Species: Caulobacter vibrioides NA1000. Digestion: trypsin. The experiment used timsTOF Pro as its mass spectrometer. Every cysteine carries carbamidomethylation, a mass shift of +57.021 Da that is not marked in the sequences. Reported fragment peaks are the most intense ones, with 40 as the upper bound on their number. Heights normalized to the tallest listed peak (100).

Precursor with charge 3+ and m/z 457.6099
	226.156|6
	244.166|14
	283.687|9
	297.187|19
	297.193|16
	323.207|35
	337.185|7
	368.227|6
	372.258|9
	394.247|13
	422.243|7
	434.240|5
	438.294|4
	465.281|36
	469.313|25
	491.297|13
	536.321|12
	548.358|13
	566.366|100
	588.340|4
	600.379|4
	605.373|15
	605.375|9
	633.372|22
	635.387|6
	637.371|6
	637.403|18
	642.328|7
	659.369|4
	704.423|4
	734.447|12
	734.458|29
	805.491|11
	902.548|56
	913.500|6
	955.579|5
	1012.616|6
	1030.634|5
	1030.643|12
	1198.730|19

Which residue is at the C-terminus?
K (lysine).

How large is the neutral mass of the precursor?
Using (m/z − 1.00728) × 3, the mass is 1369.808 Da.

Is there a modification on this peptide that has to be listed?
No reportable modification.

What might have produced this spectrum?
TAPAKPAPAPPKPK
Posterior probability: 99%
Lower-ranked matches: n/a

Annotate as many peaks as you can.
244.166 = y2+, 372.258 = y3+, 469.313 = y4+, 566.366 = y5+, 283.687 = y5++, 637.403 = y6+, 734.458 = y7+, 805.491 = y8+, 902.548 = y9+, 1030.643 = y10+, 1198.730 = y12+, 635.387 = y13++, 637.371 = b7+, 226.156 = y2-H2O+, 297.193 = int PAK, 323.207 = int PPK, 337.185 = int PAPA, 368.227 = int APAK, 394.247 = int PAKP, 434.240 = int PAPAP, 465.281 = int PAKPA, 491.297 = int PAPPK

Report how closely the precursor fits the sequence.
The computed m/z is 457.6100; the error is therefore -0.2 ppm.

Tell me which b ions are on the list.
b7.